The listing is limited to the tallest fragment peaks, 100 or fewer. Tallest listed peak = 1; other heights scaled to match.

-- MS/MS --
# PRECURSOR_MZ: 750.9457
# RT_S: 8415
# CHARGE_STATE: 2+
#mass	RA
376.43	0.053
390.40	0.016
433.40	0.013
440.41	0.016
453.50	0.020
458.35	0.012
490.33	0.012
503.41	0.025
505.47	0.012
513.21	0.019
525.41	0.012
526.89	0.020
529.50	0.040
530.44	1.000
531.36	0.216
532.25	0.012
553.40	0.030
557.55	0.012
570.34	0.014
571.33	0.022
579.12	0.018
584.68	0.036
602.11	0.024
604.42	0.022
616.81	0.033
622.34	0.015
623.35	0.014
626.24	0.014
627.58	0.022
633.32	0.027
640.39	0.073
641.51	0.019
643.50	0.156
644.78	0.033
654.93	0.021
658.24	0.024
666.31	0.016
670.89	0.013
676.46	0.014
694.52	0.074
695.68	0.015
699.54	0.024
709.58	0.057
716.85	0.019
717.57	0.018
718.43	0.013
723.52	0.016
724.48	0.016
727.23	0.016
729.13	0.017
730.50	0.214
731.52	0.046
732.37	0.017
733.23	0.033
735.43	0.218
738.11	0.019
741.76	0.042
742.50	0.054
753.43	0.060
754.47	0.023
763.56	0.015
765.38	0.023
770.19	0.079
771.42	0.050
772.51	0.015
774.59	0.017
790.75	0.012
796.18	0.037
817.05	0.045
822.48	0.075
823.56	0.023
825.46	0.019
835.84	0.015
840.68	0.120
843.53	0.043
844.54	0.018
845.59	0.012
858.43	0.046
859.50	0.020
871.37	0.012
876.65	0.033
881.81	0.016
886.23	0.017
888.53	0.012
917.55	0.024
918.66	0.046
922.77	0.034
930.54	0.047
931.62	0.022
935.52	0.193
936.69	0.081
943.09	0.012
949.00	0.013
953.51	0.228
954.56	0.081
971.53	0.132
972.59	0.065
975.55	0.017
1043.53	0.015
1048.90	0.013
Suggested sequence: AGTLDLSLSLPGK[TMT6plex] 0.99
Molecular formula: C64[13C]4H118N15[15N]O21
Precursor mass error: +0.4 ppm
Intensity explained: 52%
Cleavages seen: 6 of 12
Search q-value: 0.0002
Source protein: Thrombospondin-1 (Thbs1, P35441)
Location: 125-137
Organism: Mus musculus
Precursor neutral mass: 1499.877 Da
Marked peaks:
y1: 376.43
y3: 530.44
y3 13C: 531.36
b6-H2O: 553.40
b6: 571.33
b7-H2O: 640.39
b7-H2O 13C: 641.51
y4: 643.50
y5: 730.50
y5 13C: 731.52
b8-H2O: 753.43
b8-H2O 13C: 754.47
y6: 843.53
y6 13C: 844.54
b9: 858.43
b9 13C: 859.50
y7: 930.54
y7 13C: 931.62
b10-H2O: 953.51
b10-H2O 13C: 954.56
b10: 971.53
b10 13C: 972.59

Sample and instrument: The sample was taken from Mus musculus. Sample details: strain: C2C12; material: myoblast cells; treatment: APEX-galectin-1 proximity labeling; extract: streptavidin enrichment of biotinylated proteins. Digestion of the proteins employed trypsin. Peptides were fragmented with CID and the spectra were recorded on Orbitrap Fusion. Expect fragment mass errors of up to 0.5 m/z.